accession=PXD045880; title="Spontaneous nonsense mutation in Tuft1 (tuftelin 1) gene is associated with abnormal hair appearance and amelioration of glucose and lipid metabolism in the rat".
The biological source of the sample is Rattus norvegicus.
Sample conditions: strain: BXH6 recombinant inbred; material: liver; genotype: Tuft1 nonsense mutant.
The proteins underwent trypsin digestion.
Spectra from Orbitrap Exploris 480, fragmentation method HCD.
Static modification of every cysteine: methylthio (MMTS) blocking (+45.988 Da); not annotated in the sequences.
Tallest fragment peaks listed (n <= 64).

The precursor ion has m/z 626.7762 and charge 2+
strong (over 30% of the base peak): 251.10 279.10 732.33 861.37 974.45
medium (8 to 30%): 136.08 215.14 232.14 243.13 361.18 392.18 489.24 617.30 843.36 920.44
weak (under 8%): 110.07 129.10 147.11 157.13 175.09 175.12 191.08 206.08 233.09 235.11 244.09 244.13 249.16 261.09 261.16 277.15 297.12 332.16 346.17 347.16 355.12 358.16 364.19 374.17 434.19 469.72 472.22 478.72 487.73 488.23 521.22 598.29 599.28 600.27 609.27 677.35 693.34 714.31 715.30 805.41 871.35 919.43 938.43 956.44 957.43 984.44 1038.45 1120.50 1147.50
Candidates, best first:
* DYLEDQQEGR - 0.99
PTMs: none; Elemental formula: C51H77N15O22; Theoretical neutral mass: 1251.5368 Da; Bonds covered: 8 of 9; From protein: Squalene synthase (Fdft1, Q02769); Position in protein: 219-228; Observed mass: 1251.538 Da
Annotation: 251.10 (a2) | 861.37 (y7) | 732.33 (y6) | 279.10 (b2) | 974.45 (y8) | 617.30 (y5) | 232.14 (y2) | 392.18 (b3) | 243.13 (internal LE) | 489.24 (y4) | 843.36 (y7-H2O) | 215.14 (internal LE-CO) | 136.08 (immonium Y) | 361.18 (y3) | 487.73 (y8²⁺) | 600.27 (y5-NH3) | 358.16 (internal LED) | 175.12 (y1) | 715.30 (y6-NH3) | 249.16 (internal YL-CO) | 957.43 (y8-NH3) | 599.28 (y5-H2O) | 277.15 (internal YL) | 956.44 (y8-H2O) | 472.22 (y4-NH3) | 521.22 (b4) | 261.09 (b2-H2O) | 478.72 (y8-H2O²⁺) | 374.17 (b3-H2O) | 244.09 (internal DQ) | 364.19 (a3) | 1120.50 (y9-NH3)